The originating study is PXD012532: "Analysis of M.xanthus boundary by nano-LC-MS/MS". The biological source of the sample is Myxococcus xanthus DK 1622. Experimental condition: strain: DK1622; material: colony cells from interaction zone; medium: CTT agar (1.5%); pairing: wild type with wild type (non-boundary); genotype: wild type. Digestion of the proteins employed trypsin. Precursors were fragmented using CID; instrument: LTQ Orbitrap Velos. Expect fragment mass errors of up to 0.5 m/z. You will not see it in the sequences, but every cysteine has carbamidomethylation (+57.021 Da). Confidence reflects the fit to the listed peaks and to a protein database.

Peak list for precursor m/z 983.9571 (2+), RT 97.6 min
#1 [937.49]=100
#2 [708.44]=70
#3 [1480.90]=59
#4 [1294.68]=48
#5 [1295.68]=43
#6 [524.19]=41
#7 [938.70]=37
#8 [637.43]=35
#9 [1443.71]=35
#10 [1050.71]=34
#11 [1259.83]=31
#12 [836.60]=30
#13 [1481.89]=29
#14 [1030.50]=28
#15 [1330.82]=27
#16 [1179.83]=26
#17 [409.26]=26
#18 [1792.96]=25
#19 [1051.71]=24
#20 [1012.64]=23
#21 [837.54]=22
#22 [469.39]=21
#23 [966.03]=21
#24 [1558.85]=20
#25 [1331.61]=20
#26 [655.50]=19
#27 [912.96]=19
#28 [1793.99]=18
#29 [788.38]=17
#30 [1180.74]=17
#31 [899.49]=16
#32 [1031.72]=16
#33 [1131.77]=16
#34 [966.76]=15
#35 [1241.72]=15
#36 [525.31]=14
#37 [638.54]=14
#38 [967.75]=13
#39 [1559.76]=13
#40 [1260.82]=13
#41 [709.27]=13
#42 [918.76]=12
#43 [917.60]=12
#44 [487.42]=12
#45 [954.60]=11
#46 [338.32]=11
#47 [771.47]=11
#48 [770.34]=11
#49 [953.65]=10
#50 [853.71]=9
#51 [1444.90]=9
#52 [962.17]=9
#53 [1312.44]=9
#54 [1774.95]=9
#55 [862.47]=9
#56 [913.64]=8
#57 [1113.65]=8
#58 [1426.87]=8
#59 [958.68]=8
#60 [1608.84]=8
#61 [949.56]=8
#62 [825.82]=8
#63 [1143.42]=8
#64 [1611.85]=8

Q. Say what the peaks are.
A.
y2	338.32
y3	409.26
y4	524.19
y5	637.43
y6	708.44
y7	836.60
y8	937.49
y9	1050.71
y10	1179.83
y11	1294.68
y12	1480.90
y14	1608.84
y15++	862.47
y16++	912.96
b6	487.42
b8	788.38
b9	917.60
b10	1030.50
b11	1131.77
b12	1259.83
b13	1330.82
b14	1443.71
b15	1558.85
b17	1792.96
y15-H2O++	853.71
b6-H2O	469.39
b7-H2O	655.50
b8-H2O	770.34
b9-H2O	899.49
b10-H2O	1012.64
b11-H2O	1113.65
b12-H2O	1241.72
b14-NH3	1426.87
b16-H2O	1611.85
b17-H2O	1774.95
y4 13C	525.31
y5 13C	638.54
y6 13C	709.27
y9 13C	1051.71
y10 13C	1180.74
b12 13C	1260.82
y11 13C	1295.68
b14 13C	1444.90
y12 13C	1481.89
b15 13C	1559.76
b17 13C	1793.99

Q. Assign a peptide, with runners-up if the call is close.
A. {"AATDGAWDEITQALDAYR": 0.99}

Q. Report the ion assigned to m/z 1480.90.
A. The peak at m/z 1480.90 is y12: the last 12 residues (WDEITQALDAYR), charge 1+.

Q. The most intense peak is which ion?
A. Peak m/z 937.49 -> y8: the last 8 residues (TQALDAYR), charge 1+.